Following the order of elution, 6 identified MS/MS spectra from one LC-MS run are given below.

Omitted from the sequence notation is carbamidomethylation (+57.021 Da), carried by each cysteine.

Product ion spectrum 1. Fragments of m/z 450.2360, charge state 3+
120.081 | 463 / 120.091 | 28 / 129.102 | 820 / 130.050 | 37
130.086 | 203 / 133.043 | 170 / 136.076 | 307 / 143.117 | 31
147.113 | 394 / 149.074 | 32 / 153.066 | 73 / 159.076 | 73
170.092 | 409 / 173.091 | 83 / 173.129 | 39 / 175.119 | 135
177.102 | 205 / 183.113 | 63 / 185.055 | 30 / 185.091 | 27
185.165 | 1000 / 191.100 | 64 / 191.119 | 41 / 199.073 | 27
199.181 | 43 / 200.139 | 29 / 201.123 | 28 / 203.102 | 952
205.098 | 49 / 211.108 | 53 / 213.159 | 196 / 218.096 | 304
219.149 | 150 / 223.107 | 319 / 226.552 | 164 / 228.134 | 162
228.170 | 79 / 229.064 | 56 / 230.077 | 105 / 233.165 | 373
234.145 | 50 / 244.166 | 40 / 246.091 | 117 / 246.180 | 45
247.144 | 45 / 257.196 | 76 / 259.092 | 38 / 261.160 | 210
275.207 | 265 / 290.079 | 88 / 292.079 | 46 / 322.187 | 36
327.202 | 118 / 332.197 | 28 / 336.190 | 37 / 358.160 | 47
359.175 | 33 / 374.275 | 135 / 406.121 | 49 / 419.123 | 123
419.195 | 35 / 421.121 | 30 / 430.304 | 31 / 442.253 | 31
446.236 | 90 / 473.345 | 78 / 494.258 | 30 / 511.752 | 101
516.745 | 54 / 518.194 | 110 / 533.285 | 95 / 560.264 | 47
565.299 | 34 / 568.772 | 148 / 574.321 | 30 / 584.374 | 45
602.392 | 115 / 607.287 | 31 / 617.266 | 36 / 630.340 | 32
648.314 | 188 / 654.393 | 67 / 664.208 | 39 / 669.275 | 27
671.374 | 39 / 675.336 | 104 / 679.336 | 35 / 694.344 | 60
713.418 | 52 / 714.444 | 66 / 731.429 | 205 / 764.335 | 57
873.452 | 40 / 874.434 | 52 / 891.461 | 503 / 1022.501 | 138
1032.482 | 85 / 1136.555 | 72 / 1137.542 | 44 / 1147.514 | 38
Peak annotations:
147.11,y(1)
275.21,y(2)
374.28,y(3)
473.35,y(4)
602.39,y(5)
731.43,y(6)
891.46,y(7)
446.24,y(7)++
1022.50,y(8)
511.75,y(8)++
1136.56,y(9)
568.77,y(9)++
213.16,b(2)
327.20,b(3)
129.10,y(1)-H2O
130.09,y(1)-NH3
257.20,y(2)-H2O
584.37,y(5)-H2O
713.42,y(6)-H2O
873.45,y(7)-H2O
874.43,y(7)-NH3
560.26,y(9)-NH3++
185.17,a(2)
358.16,internal EEV
359.18,internal INM
406.12,internal NMC
419.12,internal CEE
421.12,internal MCE
518.19,internal CEEV
133.04,imm C(cam)
Proposed peptide: VINMCEEVVKK
Conf.: 99%
Formula: C57H101N15O18S2

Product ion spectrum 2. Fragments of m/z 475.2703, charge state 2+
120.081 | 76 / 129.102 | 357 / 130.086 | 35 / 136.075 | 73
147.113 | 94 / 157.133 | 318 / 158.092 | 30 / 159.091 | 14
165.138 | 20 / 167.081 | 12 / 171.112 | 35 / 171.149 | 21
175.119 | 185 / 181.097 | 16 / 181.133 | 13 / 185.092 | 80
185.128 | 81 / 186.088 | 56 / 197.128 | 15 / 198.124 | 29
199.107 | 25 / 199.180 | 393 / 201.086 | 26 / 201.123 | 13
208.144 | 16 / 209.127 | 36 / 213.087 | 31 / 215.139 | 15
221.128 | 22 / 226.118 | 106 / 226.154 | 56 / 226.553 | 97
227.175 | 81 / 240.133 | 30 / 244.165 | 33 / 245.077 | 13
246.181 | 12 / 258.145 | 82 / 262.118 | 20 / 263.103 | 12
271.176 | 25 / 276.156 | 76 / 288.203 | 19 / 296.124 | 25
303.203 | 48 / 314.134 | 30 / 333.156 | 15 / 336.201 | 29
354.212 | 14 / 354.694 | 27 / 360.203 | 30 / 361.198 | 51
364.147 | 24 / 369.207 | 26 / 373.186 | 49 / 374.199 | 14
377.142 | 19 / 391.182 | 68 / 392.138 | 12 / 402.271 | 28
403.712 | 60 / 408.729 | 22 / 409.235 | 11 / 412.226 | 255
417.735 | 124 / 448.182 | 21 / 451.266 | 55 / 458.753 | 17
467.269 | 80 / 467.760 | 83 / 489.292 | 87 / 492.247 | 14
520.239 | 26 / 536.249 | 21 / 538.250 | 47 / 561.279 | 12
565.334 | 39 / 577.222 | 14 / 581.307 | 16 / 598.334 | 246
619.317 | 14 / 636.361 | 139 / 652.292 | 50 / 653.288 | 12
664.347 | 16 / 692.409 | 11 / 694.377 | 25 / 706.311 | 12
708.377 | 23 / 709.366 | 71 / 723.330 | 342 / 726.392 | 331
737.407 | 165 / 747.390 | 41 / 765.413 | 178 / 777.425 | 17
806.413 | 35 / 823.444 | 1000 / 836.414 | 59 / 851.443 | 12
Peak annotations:
147.11,y(1)
246.18,y(2)
303.20,y(3)
402.27,y(4)
565.33,y(5)
694.38,y(6)
765.41,y(7)
185.13,b(2)
129.10,y(1)-H2O
130.09,y(1)-NH3
157.13,a(2)
136.08,imm Y
Proposed peptide: AIAEYVGVK
Conf.: 90%
Formula: C44H72N10O13
Apparently also in the isolation window: DPTFKWR (2+, m/z 475.25): y(1) 175.12, b(2) 213.09, b(3) 314.13, y(2) 361.20, y(3) 489.29, y(4) 636.36, y(5) 737.41

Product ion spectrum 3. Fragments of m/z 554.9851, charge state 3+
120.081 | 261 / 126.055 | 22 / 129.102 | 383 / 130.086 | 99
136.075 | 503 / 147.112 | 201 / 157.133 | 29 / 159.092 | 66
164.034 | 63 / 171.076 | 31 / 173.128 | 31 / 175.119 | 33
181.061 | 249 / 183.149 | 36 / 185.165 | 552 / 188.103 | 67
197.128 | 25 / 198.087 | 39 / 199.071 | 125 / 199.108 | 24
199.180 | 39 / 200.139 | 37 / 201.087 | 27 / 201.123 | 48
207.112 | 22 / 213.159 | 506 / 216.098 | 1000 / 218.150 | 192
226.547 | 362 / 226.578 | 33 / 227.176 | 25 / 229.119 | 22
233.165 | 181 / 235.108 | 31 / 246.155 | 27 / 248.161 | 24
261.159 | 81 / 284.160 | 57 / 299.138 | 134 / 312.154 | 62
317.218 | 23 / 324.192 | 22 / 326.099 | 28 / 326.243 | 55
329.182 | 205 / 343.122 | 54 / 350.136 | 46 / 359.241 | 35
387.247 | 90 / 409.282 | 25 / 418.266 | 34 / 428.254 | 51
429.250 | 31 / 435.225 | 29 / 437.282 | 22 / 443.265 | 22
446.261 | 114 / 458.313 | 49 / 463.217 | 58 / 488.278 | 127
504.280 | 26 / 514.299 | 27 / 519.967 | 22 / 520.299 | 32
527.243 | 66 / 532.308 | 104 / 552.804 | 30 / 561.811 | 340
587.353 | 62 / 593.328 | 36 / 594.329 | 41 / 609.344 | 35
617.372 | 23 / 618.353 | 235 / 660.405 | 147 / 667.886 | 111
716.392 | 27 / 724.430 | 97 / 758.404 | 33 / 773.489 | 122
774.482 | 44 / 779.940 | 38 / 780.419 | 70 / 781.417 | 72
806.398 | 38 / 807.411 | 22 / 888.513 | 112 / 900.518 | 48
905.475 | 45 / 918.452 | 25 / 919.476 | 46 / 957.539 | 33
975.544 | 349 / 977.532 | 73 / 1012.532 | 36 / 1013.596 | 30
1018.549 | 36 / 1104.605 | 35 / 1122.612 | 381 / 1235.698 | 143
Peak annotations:
147.11,y(1)
218.15,y(2)
317.22,y(3)
418.27,y(4)
532.31,y(5)
660.41,y(6)
773.49,y(7)
387.25,y(7)++
888.51,y(8)
975.54,y(9)
488.28,y(9)++
1122.61,y(10)
561.81,y(10)++
1235.70,y(11)
618.35,y(11)++
667.89,y(12)++
724.43,y(13)++
216.10,b(2)
329.18,b(3)
428.25,b(4)
129.10,y(1)-H2O
130.09,y(1)-NH3
200.14,y(2)-H2O
201.12,y(2)-NH3
514.30,y(5)-H2O
957.54,y(9)-H2O
1104.61,y(10)-H2O
552.80,y(10)-H2O++
609.34,y(11)-H2O++
779.94,y(14)-NH3++
198.09,b(2)-H2O
199.07,b(2)-NH3
312.15,b(3)-NH3
758.40,b(7)-NH3
188.10,a(2)
185.17,internal LV-CO
207.11,internal FS-CO
213.16,internal LV
229.12,internal DI
233.17,internal IF-CO
235.11,internal FS
261.16,internal IF
326.24,internal LVI
350.14,internal FSD
463.22,internal IFSD
120.08,imm F
Proposed peptide: SQLVIFSDIKNTVAK
Conf.: 99%
Formula: C75H127N19O23

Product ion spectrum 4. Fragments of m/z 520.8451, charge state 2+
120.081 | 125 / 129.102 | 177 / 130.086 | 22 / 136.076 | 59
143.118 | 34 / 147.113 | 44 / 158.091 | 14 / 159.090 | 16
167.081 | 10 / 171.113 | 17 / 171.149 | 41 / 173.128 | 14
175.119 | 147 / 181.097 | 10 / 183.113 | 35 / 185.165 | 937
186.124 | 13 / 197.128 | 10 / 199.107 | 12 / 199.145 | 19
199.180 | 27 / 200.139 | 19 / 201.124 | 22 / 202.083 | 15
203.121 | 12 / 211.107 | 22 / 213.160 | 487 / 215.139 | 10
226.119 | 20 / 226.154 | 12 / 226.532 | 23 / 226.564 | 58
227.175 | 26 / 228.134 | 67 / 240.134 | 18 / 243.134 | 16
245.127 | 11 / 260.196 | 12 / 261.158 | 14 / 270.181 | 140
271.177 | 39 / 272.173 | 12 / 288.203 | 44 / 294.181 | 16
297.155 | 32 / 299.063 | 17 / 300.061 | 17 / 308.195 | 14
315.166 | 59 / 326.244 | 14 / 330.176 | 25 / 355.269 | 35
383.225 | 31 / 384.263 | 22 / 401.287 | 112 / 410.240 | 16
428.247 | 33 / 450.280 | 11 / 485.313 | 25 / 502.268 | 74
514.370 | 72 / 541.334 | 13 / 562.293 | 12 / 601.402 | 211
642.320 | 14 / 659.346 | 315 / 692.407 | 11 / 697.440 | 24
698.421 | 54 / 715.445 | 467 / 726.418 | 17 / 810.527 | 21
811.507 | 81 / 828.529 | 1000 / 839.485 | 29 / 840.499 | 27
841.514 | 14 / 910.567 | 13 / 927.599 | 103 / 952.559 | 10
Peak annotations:
175.12,y(1)
288.20,y(2)
401.29,y(3)
514.37,y(4)
601.40,y(5)
715.45,y(6)
828.53,y(7)
927.60,y(8)
213.16,b(2)
326.24,b(3)
158.09,y(1)-NH3
271.18,y(2)-NH3
384.26,y(3)-NH3
697.44,y(6)-H2O
698.42,y(6)-NH3
810.53,y(7)-H2O
811.51,y(7)-NH3
910.57,y(8)-NH3
185.17,a(2)
173.13,internal SI-CO
183.11,internal SI-H2O
199.18,internal II-CO
200.14,internal LN-CO
201.12,internal SI
202.08,internal NS
227.18,internal II
228.13,internal LN
297.16,internal LNS-H2O
315.17,internal LNS
428.25,internal LNSI
Proposed peptide: LVLNSIIIR
Conf.: 99%
Formula: C48H89N13O12

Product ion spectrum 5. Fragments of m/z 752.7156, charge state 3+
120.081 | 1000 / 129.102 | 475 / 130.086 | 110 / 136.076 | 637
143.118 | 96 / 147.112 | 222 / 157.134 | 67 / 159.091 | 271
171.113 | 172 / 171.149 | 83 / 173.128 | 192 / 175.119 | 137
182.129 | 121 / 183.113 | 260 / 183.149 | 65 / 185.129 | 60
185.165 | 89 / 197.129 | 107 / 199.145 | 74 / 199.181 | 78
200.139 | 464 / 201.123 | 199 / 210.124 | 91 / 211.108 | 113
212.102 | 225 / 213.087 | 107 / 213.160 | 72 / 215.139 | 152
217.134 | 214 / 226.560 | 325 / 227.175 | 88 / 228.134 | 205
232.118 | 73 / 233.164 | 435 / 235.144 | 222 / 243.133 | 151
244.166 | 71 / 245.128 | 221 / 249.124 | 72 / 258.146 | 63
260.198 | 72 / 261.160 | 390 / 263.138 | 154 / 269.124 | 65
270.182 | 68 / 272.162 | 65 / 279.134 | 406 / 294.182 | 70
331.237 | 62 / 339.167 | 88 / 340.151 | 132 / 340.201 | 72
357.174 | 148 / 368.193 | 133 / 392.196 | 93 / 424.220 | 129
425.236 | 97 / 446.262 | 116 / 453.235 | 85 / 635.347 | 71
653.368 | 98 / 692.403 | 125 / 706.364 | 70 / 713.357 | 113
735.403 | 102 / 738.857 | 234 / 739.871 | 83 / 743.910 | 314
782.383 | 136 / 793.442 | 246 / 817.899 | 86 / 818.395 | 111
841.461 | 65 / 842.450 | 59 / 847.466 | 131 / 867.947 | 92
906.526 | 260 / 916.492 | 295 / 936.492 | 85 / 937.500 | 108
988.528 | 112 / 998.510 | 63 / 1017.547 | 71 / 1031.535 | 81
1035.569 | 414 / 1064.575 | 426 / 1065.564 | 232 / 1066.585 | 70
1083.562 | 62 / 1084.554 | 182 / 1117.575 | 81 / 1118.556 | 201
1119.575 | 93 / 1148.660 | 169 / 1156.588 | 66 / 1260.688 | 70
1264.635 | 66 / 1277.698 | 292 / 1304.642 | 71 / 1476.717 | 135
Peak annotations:
147.11,y(1)
294.18,y(2)
713.36,y(6)
841.46,y(7)
988.53,y(8)
1117.58,y(9)
1264.64,y(10)
1476.72,y(12)
738.86,y(12)++
782.38,y(13)++
817.90,y(14)++
998.51,y(17)++
261.16,b(2)
424.22,b(3)
129.10,y(1)-H2O
130.09,y(1)-NH3
233.16,a(2)
258.15,internal VAS
270.18,internal VVA
120.08,imm F
136.08,imm Y
818.40,y(14)++ isotope
Proposed peptide: LFYVVASPDFEFKGFQSFK
Conf.: 99%
Formula: C112H154N22O28

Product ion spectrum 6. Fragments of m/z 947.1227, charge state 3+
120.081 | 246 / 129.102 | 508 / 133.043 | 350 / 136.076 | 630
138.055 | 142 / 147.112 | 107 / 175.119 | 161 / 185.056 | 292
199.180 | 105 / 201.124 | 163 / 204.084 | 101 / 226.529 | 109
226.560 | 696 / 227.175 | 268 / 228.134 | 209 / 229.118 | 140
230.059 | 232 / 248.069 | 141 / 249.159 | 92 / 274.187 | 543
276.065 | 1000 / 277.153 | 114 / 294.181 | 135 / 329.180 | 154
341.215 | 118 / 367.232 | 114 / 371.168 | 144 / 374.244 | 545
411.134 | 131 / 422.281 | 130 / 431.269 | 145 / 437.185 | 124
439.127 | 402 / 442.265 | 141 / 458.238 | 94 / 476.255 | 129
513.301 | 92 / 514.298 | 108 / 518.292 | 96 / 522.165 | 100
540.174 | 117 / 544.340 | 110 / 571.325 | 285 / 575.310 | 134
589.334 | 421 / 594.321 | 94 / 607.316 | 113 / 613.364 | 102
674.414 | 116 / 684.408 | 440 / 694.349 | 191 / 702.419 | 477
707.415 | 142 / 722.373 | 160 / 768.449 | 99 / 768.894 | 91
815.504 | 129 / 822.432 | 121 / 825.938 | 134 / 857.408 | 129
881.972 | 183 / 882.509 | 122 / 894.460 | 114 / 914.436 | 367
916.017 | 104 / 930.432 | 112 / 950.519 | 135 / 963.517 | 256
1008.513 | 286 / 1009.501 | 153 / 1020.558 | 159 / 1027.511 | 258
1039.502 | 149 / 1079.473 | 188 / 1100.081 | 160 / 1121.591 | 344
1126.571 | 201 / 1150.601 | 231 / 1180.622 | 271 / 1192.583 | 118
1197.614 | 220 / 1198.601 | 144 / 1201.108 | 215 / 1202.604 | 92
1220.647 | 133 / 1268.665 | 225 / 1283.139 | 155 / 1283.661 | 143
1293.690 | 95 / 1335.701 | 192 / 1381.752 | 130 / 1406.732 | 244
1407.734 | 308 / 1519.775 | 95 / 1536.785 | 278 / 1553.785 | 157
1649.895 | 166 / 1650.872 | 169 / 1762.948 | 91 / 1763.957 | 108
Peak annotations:
147.11,y(1)
294.18,y(2)
422.28,y(3)
594.32,y(5)
707.42,y(6)
822.43,y(7)
950.52,y(8)
1180.62,y(10)
1293.69,y(11)
1407.73,y(12)
1536.79,y(13)
768.89,y(13)++
1649.90,y(14)
1762.95,y(15)
881.97,y(15)++
963.52,y(16)++
1100.08,y(18)++
1150.60,y(19)++
1201.11,y(20)++
276.07,b(2)
439.13,b(3)
540.17,b(4)
129.10,y(1)-H2O
277.15,y(2)-NH3
1519.78,y(13)-NH3
1192.58,y(20)-NH3++
522.17,b(4)-H2O
133.04,a(1)
248.07,a(2)
411.13,a(3)
329.18,internal NLT
437.19,internal CLY
120.08,imm F
136.08,imm Y
1763.96,y(15) isotope
Proposed peptide: CDYTTCLYLLENLTEKDLGDKFK
Conf.: 99%
Formula: C125H195N29O42S2

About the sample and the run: The sample was sourced from Fervidobacterium pennivorans DSM 9078. Recorded for this sample: strain: DSM 9078; genome: CP003260. Protein cleavage by trypsin. The instrument was Orbitrap Exploris 480.